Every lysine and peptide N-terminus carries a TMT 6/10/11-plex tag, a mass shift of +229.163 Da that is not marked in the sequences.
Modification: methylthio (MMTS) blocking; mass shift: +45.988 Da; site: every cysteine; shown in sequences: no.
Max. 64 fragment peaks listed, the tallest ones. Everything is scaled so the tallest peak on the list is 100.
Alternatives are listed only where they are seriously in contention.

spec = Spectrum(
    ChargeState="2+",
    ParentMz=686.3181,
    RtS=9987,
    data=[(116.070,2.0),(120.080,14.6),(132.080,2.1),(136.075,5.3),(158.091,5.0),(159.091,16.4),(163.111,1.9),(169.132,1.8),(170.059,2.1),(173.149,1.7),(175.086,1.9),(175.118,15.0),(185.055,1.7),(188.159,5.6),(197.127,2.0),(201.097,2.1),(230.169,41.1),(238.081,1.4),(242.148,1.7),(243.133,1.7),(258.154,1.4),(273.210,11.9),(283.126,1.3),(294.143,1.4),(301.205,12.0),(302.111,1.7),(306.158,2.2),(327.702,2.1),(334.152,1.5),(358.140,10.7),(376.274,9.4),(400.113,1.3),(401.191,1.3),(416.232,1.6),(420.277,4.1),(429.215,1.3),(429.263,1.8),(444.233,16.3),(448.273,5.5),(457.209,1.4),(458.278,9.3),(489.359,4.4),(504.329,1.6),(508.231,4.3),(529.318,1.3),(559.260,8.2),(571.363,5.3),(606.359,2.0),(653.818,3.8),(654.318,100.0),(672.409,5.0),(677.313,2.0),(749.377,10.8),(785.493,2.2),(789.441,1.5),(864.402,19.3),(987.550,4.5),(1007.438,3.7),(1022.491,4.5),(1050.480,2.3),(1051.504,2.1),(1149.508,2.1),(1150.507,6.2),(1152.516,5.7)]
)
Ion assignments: y1 +R 175.12, y3 +WM(+15.99) 508.23, b1 +A 301.21, b2 +F 448.27, b4 +WD 749.38, b5 +D 864.40, b6 +W 1050.48, y1-NH3 158.09, y2-CH4SO 258.15, y3-CH4SO 444.23, y4-CH4SO 559.26, a1 273.21, a2 420.28, a3 606.36, a6 1022.49, parent-CH4SO++ 654.32, parent-H2O++ 677.31, F immonium 120.08, W immonium 159.09, intact tag 230.17
Possible identities: {"AFWDDWM(+15.99)R": 0.99}
Chemical formula: C61[13C]4H87N14[15N]O16S | Calculated monoisotopic mass: 1370.6280 Da | Precursor error: -4.7 ppm | Observed mass: 1370.622 Da | Order taken from the database: W3-D4

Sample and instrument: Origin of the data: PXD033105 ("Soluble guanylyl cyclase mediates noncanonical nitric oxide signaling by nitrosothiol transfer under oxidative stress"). Species listed for the study: Mus musculus and Rattus norvegicus. The protein sample was treated with trypsin for digestion. Data were collected on Q Exactive HF.